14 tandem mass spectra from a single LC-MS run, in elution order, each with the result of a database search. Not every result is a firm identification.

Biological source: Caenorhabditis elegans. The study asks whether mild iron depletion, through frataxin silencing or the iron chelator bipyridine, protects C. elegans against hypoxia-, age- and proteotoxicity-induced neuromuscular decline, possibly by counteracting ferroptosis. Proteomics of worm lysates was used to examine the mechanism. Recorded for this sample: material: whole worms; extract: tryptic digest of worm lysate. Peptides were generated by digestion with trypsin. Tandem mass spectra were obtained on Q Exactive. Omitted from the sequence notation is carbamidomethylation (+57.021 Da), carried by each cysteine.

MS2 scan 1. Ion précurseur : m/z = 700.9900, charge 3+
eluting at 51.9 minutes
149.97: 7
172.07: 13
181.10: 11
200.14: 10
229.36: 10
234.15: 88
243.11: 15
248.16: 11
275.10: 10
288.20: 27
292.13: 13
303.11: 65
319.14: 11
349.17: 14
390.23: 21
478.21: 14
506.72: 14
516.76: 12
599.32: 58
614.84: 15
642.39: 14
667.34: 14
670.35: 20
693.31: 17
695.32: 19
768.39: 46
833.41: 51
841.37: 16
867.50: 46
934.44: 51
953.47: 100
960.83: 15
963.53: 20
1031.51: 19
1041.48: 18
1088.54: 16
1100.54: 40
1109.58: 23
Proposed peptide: KAYEDYANGGPTYAHLDSK picked at isotope +1 - 0.75; else KAYEDYAN(deam)GGPTYAHLDSK - 0.25
A deamidated peptide is hard to tell from a heavier isotope of the unmodified one.
Species: Caenorhabditis elegans
Fragment assignments for the leading candidate: b2 200.14, y2 234.15, int. ANG 243.11, y3 349.17, b8^2 478.21, b9^2 506.72, y5 599.32, y6 670.35, y7 833.41, b7 841.37, y9 1031.51, y10 1088.54

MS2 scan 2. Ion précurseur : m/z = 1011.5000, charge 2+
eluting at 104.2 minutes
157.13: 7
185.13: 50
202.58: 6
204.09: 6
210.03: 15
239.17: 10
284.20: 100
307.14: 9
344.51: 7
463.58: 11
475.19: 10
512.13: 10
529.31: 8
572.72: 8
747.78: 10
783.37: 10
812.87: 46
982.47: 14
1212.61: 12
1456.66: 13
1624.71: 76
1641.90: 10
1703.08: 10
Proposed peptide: AIVLPAASSNDAQFVTECK picked at isotope +1 - 0.90
Intensity explained: 71%
Bonds covered: 7 of 18
Species: Caenorhabditis elegans
Order not shown by the fragments: A1-I2, P5-A6, A7-D11, A12-Q13, F14-E17, C18-K19
Fragment assignments: a2 157.13, b2 185.13, b3 284.20, y2 307.14, y6 783.37, y15^2 812.87, y8 982.47, y13 1456.66, y15 1624.71

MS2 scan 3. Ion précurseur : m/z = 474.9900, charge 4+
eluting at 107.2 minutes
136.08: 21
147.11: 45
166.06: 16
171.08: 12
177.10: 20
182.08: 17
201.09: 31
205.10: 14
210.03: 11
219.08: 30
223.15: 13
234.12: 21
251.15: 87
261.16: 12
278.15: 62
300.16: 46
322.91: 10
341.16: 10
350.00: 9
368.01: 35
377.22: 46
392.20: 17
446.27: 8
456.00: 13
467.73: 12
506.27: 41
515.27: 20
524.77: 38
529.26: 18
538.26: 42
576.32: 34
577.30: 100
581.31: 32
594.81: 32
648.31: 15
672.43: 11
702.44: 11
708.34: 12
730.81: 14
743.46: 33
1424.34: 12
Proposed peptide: IHTDFEKGFIMAEVMK picked at isotope +1 - 0.99
Intensity explained: 60%
Bonds covered: 8 of 15
Species: Caenorhabditis elegans
Order not shown by the fragments: I1-H2, T3-F9
Fragment assignments: y1 147.11, int. GF-CO 177.10, int. AE 201.09, int. GF 205.10, a2 223.15, b2 251.15, int. FI 261.16, y2 278.15, int. AEV 300.16, y3 377.22, int. FIM 392.20, int. KGFI 446.27, y4 506.27, b9-H2O^2 529.26, b9^2 538.26, y5 577.30, b10^2 594.81, y6 708.34

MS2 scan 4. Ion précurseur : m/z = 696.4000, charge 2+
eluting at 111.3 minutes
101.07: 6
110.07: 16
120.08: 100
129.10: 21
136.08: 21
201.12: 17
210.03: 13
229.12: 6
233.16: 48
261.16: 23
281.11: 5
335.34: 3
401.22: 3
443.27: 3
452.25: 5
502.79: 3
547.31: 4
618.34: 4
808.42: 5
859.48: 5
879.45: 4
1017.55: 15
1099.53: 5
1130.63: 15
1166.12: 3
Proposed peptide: FILSAQLAATEVK picked at isotope +1 - 0.90
Intensity explained: 76%
Bonds covered: 5 of 12
Species: Caenorhabditis elegans
Order not shown by the fragments: F1-I2, S4-A5, Q6-L7, A9-K13
Fragment assignments: immonium Q 101.07, immonium F 120.08, y1-H2O 129.10, int. LS 201.12, int. EV 229.12, a2 233.16, b2 261.16, b4-H2O 443.27, y5 547.31, y6 618.34, y8 859.48, y10 1017.55, y11 1130.63

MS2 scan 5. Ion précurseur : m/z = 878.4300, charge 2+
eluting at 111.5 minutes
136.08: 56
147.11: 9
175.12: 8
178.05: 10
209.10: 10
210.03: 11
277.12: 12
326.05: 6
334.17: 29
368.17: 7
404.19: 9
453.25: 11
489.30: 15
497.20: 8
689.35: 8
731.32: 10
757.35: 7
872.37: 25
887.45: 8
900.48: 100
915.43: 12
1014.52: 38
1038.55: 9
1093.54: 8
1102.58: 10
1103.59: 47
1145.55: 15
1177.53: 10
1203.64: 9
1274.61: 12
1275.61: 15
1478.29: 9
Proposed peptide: LGYFEMNPENATQLK picked at isotope +1 - 0.99
Intensity explained: 56%
Bonds covered: 7 of 14
Species: Caenorhabditis elegans
Order not shown by the fragments: L1-Y3, P8-A11, T12-L14
Fragment assignments: immonium Y 136.08, y1 147.11, int. FE 277.12, b3 334.17, y4 489.30, int. GYFE 497.20, y8 900.48, y9 1014.52, y10 1145.55, y11 1274.61, y11+i 1275.61

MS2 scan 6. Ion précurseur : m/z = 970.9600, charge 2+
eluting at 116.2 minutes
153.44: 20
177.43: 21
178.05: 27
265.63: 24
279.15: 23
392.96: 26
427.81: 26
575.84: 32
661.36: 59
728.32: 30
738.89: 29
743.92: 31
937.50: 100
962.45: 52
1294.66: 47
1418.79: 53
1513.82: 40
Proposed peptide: KDCNEIQ(deam)DYLGSLTGAR - 0.25; else KDCNEIQDYLGSLTGAR picked at isotope +1 - 0.25; else KDCN(deam)EIQDYLGSLTGAR - 0.10
A deamidated peptide is hard to tell from a heavier isotope of the unmodified one.
Fragment assignments for the leading candidate: y7 661.36, y9 937.50, parent-NH3^2 962.45, y12 1294.66

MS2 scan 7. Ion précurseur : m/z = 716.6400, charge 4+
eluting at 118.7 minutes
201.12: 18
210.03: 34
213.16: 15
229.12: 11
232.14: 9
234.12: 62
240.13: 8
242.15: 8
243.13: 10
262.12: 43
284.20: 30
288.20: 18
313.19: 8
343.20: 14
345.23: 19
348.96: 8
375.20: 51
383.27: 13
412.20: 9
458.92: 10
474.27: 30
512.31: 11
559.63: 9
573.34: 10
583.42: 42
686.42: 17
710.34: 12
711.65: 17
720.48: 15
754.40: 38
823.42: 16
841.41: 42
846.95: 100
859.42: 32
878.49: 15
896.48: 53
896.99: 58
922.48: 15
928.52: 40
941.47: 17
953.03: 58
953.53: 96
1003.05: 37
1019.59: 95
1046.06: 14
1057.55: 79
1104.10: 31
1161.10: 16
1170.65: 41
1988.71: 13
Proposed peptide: LATGSLDNSVIVWNMNKPSDHPIIIK picked at isotope +1 - 0.85
Intensity explained: 44%
Bonds covered: 9 of 25
Species: Caenorhabditis elegans
Order not shown by the fragments: L1-G4, S5-N8, W13-K17, P18-D20, P22-K26
Fragment assignments: int. KPS 313.19, b4 343.20, y5 583.42, y6 720.48, b9-H2O 841.41, y14^2 846.95, b9 859.42, y15^2 896.48, b17^2 922.48, b10-NH3 941.47, y16^2 953.03, y16^2+i 953.53, y9 1019.59, y18^2 1046.06, b12 1170.65

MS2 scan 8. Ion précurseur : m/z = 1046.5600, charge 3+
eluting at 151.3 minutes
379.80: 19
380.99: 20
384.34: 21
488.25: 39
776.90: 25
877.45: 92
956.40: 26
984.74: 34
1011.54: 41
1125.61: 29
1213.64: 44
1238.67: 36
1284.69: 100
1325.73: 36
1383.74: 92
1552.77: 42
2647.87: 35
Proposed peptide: RLADEEAILGGISSGANVVAAVELASRPENK picked at isotope +1 - 0.60
Fragment assignments: b18^2 877.45, b9 1011.54, b11 1125.61, y11 1213.64, b12 1238.67, y12 1284.69, b27^2 1325.73, y13 1383.74

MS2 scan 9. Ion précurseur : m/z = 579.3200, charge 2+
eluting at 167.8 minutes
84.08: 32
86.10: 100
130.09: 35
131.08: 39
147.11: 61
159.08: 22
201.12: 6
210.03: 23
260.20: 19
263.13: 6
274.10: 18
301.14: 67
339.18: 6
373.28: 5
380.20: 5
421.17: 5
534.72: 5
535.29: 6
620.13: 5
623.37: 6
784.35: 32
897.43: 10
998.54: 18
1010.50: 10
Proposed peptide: SHHFQFLLK picked at isotope +1 - 0.95
Intensity explained: 55%
Bonds covered: 4 of 8
Species: Caenorhabditis elegans
Order not shown by the fragments: H2-F6
Fragment assignments: immonium K-NH3 84.08, immonium L/I 86.10, y1-NH3 130.09, y1 147.11, y2 260.20, y3 373.28, y8^2 535.29, b6 784.35, b7 897.43

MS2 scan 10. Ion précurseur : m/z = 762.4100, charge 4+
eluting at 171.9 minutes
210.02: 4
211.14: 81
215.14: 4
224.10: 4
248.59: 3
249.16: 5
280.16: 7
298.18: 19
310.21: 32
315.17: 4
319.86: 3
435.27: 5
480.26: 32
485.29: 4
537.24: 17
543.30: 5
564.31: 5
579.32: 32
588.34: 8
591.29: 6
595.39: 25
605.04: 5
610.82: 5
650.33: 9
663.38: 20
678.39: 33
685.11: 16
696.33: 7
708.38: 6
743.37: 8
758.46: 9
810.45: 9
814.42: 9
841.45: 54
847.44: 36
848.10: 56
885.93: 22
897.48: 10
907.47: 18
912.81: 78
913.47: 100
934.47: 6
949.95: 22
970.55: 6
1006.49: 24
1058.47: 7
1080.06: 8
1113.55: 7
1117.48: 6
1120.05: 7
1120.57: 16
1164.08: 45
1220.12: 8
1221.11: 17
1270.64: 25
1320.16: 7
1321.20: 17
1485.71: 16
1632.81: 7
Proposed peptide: LPVPVTISNLIEHFSAQDDKYVVGTFR picked at isotope +1 - 0.98
Intensity explained: 51%
Bonds covered: 14 of 26
Species: Caenorhabditis elegans
Order not shown by the fragments: L1-P2, I7-S8, N9-L10, E12-H13, S15-K20, G24-R27
Fragment assignments: b2 211.14, int. TI 215.14, int. PVT-H2O 280.16, int. PVT 298.18, b3 310.21, int. ISN 315.17, y4 480.26, y5 579.32, y10-H2O^2 591.29, y6 678.39, y13^2 743.37, y7 841.45, y22^3 847.44, y24^3 912.81, y16^2 949.95, y17^2 1006.49, y19^2 1120.05, y21^2 1220.12, y22^2 1270.64, y23^2 1320.16, y13 1485.71, y14 1632.81

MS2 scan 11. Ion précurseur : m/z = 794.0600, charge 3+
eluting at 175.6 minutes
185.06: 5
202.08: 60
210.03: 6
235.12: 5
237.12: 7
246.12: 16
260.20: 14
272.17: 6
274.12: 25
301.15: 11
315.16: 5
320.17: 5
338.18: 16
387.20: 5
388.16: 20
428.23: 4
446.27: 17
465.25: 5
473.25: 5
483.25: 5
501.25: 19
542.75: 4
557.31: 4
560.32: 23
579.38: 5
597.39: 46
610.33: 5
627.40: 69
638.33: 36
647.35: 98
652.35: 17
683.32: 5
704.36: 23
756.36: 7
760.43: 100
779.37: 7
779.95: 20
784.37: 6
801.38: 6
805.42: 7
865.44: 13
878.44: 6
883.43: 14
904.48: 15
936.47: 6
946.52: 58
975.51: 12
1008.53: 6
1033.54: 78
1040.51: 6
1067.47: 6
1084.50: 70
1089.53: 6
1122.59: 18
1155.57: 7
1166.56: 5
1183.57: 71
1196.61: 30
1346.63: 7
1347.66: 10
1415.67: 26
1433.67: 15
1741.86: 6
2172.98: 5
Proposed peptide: SNVSIHPYGEVYSWISNWLK picked at isotope +1 - 0.99
Intensity explained: 71%
Bonds covered: 12 of 19
Species: Caenorhabditis elegans
Order not shown by the fragments: S1-N2, S4-H6, P7-E10, L19-K20
Fragment assignments: b2-NH3 185.06, b2 202.08, int. HP 235.12, int. SW-CO 246.12, y2 260.20, int. SW 274.12, b3 301.15, int. ISN 315.16, int. SIH-H2O 320.17, int. SIH 338.18, int. SWI 387.20, int. SNW 388.16, y3 446.27, y7-NH3^2 465.25, b5-H2O 483.25, int. WISN 501.25, b10^2 542.75, y4 560.32, a6 610.33, b6 638.33, y5 647.35, y6 760.43, b14-H2O^2 801.38, y7 946.52, y8 1033.54, b10-NH3 1067.47, b10 1084.50, a11 1155.57, b11-NH3 1166.56, b11 1183.57, y9 1196.61, b12 1346.63, b13-H2O 1415.67, b13 1433.67, y14 1741.86

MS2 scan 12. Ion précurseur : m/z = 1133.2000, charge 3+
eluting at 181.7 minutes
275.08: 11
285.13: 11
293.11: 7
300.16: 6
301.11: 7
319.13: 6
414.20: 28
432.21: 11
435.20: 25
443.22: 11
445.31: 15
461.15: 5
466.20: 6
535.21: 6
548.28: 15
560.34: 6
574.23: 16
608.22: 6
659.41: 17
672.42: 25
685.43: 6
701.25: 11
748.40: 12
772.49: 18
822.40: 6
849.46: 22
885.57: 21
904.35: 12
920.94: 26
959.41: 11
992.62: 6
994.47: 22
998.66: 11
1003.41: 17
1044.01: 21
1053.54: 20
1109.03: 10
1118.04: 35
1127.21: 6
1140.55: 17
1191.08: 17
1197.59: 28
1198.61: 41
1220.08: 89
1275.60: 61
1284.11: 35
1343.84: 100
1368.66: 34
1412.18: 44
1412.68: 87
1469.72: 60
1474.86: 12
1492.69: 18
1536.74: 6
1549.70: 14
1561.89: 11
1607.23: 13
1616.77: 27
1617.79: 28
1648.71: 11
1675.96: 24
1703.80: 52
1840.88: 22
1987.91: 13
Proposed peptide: LADNCSGLQGFFVFHSFGGGTGSGFTSLLMER picked at isotope +1 - 0.75; else LADNCSGLQ(deam)GFFVFHSFGGGTGSGFTSLLMER - 0.05
A deamidated peptide is hard to tell from a heavier isotope of the unmodified one.
Fragment assignments for the leading candidate: int. NC 275.08, int. FH 285.13, b3 300.16, int. ADN 301.11, b4 414.20, y3 435.20, int. ADNC 461.15, y4 548.28, b5 574.23, b7-NH3 701.25, y6 748.40, y7 849.46, y18^2 920.94, b9 959.41, y19^2 994.47, y20^2 1044.01, y9 1053.54, y21-NH3^2 1109.03, parent-NH3^3 1127.21, y10 1140.55, y22^2 1191.08, y11 1197.59, y26^2 1368.66, y27^2 1412.18, y14 1412.68, y15 1469.72, y16 1616.77, y17 1703.80, y18 1840.88, y19 1987.91

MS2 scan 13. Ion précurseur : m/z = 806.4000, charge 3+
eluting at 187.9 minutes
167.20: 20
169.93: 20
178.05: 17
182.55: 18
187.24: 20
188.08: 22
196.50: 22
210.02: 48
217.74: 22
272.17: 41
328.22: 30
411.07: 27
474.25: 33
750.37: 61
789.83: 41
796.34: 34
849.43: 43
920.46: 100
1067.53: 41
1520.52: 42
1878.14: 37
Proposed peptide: IHDFYQTPSFLFAVFEMAPR picked at isotope +1 - 0.85
Intensity explained: 43%
Bonds covered: 6 of 19
Species: Caenorhabditis elegans
Order not shown by the fragments: I1-L11, F15-E16, M17-A18, P19-R20
Fragment assignments: y2 272.17, y4 474.25, y6 750.37, y7 849.43, y8 920.46, y9 1067.53

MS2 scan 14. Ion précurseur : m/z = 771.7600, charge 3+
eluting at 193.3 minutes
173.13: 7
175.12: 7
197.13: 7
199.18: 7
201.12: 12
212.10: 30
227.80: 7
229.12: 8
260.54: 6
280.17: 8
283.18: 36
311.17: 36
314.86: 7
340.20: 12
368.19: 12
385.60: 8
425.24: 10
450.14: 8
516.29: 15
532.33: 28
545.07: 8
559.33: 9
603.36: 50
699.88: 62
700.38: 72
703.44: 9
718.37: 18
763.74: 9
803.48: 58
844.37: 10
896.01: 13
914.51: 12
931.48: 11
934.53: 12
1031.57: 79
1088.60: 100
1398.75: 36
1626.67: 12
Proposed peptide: EVAGFLTPVPGGVGPMTVAMLIR picked at isotope +1 - 0.90
Intensity explained: 78%
Bonds covered: 10 of 22
Species: Caenorhabditis elegans
Order not shown by the fragments: E1-V2, A3-T7, P8-V9, P10-V13, T17-V18, M20-I22
Fragment assignments: y1 175.12, int. PV 197.13, a2 201.12, int. PGG 212.10, b2 229.12, int. VPGG 311.17, int. PGGVG 368.19, y9^2 516.29, y4 532.33, y5 603.36, y14^2 699.88, y14^2+i 700.38, b7 718.37, y7 803.48, y18-H2O^2 896.01, b9 914.51, y8 934.53, y9 1031.57, y10 1088.60, y14 1398.75